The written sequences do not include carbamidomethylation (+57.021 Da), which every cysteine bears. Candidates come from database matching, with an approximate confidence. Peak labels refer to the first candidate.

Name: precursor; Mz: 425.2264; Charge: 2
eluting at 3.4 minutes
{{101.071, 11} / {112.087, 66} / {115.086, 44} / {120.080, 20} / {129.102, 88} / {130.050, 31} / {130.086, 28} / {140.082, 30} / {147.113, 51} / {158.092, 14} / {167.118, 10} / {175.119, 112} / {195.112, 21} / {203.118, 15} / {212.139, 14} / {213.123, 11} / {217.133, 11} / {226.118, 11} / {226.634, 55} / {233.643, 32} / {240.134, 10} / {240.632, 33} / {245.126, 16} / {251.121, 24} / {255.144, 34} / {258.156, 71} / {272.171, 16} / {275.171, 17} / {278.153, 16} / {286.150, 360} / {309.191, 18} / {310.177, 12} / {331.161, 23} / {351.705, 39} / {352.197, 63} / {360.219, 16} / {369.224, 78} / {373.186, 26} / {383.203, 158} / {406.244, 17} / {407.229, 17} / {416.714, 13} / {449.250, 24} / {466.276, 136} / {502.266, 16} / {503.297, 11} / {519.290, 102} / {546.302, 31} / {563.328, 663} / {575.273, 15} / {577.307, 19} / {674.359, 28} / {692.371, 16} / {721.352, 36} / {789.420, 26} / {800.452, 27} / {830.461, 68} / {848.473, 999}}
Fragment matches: 147.113 (y1 +K); 275.171 (y2 +Q); 519.290 (y4 +PF); 721.352 (y6 +SD); 331.161 (b3 +KSD); 129.102 (y1-H2O); 130.086 (y1-NH3); 502.266 (y4-NH3); 416.714 (prec-NH3++); 101.071 (imm(Q)); 120.080 (imm(F))
Suggested sequence: KSDPFQK
Probability: 0.90
Modified residues: none | Intensity explained: 10% | Backbone bonds with an ion: 4 of 6 | Measured neutral mass: 848.438 Da

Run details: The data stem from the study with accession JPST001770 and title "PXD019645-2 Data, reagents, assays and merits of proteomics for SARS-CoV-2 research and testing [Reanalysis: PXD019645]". Proteins were digested with trypsin. Instrument of acquisition: Orbitrap Fusion Lumos.